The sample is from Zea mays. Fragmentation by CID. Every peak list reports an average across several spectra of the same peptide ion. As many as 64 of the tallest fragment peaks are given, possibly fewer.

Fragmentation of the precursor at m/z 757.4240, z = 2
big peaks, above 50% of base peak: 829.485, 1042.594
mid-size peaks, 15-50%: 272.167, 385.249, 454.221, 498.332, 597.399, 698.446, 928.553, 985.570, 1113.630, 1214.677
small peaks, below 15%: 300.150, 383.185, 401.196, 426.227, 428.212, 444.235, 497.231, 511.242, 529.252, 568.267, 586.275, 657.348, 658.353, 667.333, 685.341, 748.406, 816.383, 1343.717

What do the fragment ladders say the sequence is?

The precursor at m/z 757.4240, charge 2+, has a neutral mass of 1512.833 Da.

From a start of water plus a proton (19.018), the y ions read from the C-terminal end:
y2 272.167: +253.149 = a gap that fits P + R (order open)
y3 385.249: +113.082 = L/I
y4 498.332: +113.083 = L/I
y5 597.399: +99.067 = V
y6 698.446: +101.047 = T
y7 829.485: +131.039 = M
y8 928.553: +99.068 = V
y9 985.570: +57.017 = G
y10 1042.594: +57.024 = G
y11 1113.630: +71.036 = A
y12 1214.677: +101.047 = T
y13 1343.717: +129.040 = E
From the final y ion to the whole peptide (MH+): 170.12 = a gap that fits A + V, or G + L/I (order open)

b ladder, read from the N-terminal end, beginning with a proton (1.007):
b 300.150: +299.143 = a stretch of undetermined residues
b 401.196: +101.046 = T
b 529.252: +128.056 = a gap that fits Q, or A + G (order open)
b 586.275: +57.023 = G
b 685.341: +99.066 = V
b 816.383: +131.042 = M

Reading, N- to C-terminus: {170.12}ETAGGVMTVLL{253.149} (unresolved stretches are given as masses). Read L as L or I.

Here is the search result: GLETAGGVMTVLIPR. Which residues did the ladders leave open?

Gap 170.12 -> GL (170.106)
Gap 253.149 -> PR (253.154)
The whole peptide comes to 1512.833 Da, against 1512.833 measured.

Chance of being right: 0.99
Peak identities: y2 (272.17), y3 (385.25), y4 (498.33), y5 (597.40), y6 (698.45), y7 (829.49), y8 (928.55), y9 (985.57), y10 (1042.59), y11 (1113.63), y12 (1214.68), y13 (1343.72), b3 (300.15), b4 (401.20), b6 (529.25), b7 (586.28), b8 (685.34), b9 (816.38), b4-H2O (383.19), b5-H2O (454.22), b6-H2O (511.24), b7-H2O (568.27), b8-H2O (667.33), a8 (657.35), precursor-H2O²⁺ (748.41)